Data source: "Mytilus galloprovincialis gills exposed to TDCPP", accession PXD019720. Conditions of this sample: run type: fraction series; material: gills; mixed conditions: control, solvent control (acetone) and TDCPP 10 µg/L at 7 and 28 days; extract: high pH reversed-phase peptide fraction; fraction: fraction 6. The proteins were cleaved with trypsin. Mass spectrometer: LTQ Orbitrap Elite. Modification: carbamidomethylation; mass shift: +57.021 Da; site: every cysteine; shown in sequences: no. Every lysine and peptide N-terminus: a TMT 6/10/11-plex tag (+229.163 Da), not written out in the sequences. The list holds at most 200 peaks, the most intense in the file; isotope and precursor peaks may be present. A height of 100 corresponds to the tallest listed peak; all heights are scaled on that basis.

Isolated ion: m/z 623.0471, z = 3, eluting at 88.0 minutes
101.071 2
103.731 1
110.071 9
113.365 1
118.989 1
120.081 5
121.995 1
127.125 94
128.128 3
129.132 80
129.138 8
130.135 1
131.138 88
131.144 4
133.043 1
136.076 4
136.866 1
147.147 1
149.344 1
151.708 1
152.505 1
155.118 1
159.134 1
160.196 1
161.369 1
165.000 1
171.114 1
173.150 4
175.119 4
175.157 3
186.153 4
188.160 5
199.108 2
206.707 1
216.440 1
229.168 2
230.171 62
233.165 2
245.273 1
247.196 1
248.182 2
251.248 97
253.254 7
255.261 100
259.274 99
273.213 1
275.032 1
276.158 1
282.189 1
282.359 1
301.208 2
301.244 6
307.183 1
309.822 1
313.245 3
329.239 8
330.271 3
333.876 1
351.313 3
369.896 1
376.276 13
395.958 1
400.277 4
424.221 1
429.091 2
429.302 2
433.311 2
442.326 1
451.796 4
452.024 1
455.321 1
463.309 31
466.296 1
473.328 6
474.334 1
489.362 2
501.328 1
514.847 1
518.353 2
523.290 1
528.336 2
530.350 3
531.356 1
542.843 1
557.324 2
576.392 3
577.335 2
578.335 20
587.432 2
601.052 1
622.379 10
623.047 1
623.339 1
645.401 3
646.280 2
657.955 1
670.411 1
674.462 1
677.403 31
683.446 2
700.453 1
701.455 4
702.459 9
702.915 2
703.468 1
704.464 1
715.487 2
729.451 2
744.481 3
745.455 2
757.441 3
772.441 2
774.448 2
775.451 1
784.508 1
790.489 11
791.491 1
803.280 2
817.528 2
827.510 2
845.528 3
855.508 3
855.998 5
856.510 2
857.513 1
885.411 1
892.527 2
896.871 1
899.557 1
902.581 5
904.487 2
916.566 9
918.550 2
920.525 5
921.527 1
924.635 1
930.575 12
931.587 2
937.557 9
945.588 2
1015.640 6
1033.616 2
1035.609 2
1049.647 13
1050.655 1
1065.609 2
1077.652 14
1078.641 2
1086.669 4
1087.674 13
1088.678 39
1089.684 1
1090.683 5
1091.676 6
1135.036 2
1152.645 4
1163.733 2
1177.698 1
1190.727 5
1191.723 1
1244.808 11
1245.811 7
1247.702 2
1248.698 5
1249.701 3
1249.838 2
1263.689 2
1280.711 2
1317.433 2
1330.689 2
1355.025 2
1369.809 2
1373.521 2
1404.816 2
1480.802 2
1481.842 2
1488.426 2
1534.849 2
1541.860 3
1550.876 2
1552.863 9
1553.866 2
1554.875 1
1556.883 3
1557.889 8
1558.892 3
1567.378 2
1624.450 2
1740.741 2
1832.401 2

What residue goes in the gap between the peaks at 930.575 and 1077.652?
A gap of 147.077 fits phenylalanine (F), residue mass 147.068.

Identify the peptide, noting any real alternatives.
KQSQFIVDSK
How sure: confident

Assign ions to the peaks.
* 101.071 = immonium Q
* 120.081 = immonium F
* 127.125 = reporter ion
* 128.128 = reporter ion
* 129.132 = reporter ion
* 129.138 = reporter ion
* 130.135 = reporter ion
* 131.138 = reporter ion
* 131.144 = reporter ion
* 230.171 = cleaved tag
* 376.276 = y1+
* 463.309 = y2+
* 578.335 = y3+
* 587.432 = b1+
* 623.047 = prec+++
* 645.401 = b7++
* 677.403 = y4+
* 702.915 = b8++
* 715.487 = b2+
* 784.508 = b3-H2O+
* 790.489 = y5+
* 791.491 = y5+ M+1
* 902.581 = a4+
* 920.525 = y6-NH3+
* 921.527 = y6-NH3+ M+1
* 930.575 = b4+
* 937.557 = y6+
* 1049.647 = a5+
* 1050.655 = a5+ M+1
* 1065.609 = y7+
* 1077.652 = b5+
* 1152.645 = y8+
* 1190.727 = b6+
* 1191.723 = b6+ M+1
* 1263.689 = y9-NH3+
* 1280.711 = y9+
* 1404.816 = b8+

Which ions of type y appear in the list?
y1, y2, y3, y4, y5, y6, y7, y8 and y9.

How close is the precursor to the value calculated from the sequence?
By calculation the m/z is 623.0467, which means an error of +0.6 ppm.

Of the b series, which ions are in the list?
b1, b2, b4, b5, b6, b7 and b8.

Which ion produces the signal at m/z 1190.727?
The peak at m/z 1190.727 comes from b6+, that is, the first 6 residues (KQSQFI), charge 1+.